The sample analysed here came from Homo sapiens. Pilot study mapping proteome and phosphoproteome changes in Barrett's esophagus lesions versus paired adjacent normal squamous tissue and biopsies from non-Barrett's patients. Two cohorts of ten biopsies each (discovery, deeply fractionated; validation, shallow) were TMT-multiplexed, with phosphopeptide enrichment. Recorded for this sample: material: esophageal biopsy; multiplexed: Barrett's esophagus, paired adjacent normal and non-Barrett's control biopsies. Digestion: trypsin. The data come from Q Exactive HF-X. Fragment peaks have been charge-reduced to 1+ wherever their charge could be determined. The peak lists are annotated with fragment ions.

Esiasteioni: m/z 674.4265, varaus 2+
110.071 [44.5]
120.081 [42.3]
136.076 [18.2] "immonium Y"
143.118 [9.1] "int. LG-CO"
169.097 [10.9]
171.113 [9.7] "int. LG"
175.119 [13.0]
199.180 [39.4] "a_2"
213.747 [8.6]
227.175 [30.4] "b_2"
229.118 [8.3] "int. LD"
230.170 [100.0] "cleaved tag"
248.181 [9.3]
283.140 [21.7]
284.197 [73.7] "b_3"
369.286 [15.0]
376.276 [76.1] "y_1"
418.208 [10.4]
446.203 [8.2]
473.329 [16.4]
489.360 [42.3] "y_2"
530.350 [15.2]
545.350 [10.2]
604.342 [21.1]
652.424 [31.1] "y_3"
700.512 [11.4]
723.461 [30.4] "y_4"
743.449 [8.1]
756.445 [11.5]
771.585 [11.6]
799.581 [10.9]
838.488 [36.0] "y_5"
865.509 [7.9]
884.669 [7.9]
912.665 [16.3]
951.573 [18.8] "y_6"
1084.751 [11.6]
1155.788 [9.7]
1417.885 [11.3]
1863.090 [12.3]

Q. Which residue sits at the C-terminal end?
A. Lysine, i.e. K.

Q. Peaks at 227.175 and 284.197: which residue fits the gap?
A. Taking the difference yields 57.022, in agreement with glycine (G), residue mass 57.021.

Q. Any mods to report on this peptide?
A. Yes, this peptide carries a TMT 6/10/11-plex tag on K10.

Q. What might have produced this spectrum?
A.
1) ILGLLDAYLK(tmt) (99%)

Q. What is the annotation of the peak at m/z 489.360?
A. What appears at m/z 489.360 is y_2, namely the last 2 residues (LK), charge 1+.

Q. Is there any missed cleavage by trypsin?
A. None were missed.